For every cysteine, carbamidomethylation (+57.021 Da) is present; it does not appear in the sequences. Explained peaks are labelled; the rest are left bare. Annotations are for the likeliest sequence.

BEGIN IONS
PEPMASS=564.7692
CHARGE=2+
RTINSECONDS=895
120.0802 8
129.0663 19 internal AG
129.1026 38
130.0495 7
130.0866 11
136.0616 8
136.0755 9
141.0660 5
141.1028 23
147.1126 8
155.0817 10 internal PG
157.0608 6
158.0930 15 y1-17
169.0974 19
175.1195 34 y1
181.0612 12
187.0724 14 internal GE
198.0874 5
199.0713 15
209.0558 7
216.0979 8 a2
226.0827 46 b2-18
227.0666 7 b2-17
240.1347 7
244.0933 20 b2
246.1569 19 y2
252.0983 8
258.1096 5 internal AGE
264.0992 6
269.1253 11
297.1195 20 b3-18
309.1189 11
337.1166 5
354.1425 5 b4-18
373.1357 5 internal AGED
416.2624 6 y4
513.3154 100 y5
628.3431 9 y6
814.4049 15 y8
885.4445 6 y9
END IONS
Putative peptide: ENAGEDPGLAR [99%]
Elemental formula: C45H73N15O19 | Precursor mass error: +2.8 ppm | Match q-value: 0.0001 | Species: Homo sapiens

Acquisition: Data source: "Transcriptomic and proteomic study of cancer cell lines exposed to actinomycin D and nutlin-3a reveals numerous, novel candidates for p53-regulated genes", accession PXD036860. The sample was obtained from Homo sapiens. Sample conditions: strain: A549; time: 48 h; medium: DMEM + 10% FBS 24 h, then serum-free DMEM 24 h. Proteins were subjected to digestion with trypsin. The mass spectrometer used was Q Exactive, with HCD as the fragmentation method.